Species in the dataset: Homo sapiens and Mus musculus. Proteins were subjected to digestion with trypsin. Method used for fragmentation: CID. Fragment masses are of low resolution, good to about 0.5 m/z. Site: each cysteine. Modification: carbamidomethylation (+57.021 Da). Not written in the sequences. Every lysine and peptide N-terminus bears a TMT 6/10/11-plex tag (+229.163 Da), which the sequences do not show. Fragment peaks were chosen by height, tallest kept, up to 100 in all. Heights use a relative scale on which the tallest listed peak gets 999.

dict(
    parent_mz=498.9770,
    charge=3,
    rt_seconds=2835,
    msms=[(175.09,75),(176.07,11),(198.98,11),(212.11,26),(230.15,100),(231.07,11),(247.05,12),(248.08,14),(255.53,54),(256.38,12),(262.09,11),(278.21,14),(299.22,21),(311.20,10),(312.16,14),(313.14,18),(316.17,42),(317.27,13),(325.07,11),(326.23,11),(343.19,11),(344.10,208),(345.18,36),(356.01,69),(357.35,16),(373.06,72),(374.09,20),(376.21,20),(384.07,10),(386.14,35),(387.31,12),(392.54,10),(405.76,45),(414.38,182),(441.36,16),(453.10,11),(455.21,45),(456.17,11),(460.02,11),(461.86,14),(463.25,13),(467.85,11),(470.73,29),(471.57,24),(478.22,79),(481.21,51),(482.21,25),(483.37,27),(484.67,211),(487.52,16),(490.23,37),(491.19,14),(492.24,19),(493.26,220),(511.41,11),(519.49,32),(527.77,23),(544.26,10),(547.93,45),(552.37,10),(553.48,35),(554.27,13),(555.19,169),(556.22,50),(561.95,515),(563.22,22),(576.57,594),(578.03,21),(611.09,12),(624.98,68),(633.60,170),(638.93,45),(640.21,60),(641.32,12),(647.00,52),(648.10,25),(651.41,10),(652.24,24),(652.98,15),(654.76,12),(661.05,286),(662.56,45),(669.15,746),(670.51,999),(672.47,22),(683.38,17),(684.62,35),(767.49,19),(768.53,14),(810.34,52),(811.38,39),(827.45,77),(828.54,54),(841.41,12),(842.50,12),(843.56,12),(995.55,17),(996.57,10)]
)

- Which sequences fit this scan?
  NPNIPKPTR
Confidence: very high
Could also be: nothing close

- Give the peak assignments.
  175.09: y1, 316.17: a1, 344.10: b1, 373.06: y3, 414.38: y5^2+, 470.73: y6^2+, 493.26: prec-18^3+, 527.77: y7^2+, 555.19: b3, 556.22: b3 13C, 561.95: b6^2+, 576.57: y8^2+, 661.05: b8^2+, 827.45: y5